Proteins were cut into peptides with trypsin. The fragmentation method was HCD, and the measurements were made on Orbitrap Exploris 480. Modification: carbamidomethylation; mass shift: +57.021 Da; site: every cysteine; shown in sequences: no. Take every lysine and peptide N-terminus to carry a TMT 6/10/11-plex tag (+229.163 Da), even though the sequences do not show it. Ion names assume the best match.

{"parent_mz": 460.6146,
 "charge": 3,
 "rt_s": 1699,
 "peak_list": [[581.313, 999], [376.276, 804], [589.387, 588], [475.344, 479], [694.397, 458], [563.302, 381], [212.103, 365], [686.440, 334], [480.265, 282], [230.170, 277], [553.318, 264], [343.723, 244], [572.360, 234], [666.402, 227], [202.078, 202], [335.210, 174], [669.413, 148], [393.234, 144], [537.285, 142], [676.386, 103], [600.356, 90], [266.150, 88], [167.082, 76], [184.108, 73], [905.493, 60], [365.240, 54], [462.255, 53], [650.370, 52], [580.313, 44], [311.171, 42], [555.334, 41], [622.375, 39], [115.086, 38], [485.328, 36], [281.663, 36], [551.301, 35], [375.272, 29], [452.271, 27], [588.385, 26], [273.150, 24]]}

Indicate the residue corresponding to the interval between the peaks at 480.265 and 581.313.
It works out to 101.048, which fits threonine (T) (residue mass 101.048).

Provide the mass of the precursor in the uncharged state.
Taking the proton mass 1.00728 off the m/z and then multiplying by 3 gives 1378.822 Da.

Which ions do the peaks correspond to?
y1 (376.276); y2 (475.344); y3 (589.387); y4 (686.440); y4^2 (343.723); b1 (393.234); b2 (480.265); b3 (581.313); b4 (694.397); b6 (905.493); y3-NH3 (572.360); y4-NH3 (669.413); y4-NH3^2 (335.210); b2-H2O (462.255); b3-H2O (563.302); b4-H2O (676.386); a1 (365.240); a2 (452.271); a3 (553.318); a4 (666.402); internal PN-CO (184.108); internal PN (212.103); internal PNV (311.171); tag ion (230.170)

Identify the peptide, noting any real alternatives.
YSTLPNVK, near certain, 99%

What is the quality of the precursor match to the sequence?
Theory gives m/z 460.6148; the error is then -0.5 ppm.

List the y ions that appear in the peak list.
y1, y2, y3 and y4.

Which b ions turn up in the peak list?
b1, b2, b3, b4 and b6.

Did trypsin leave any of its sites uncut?
None present.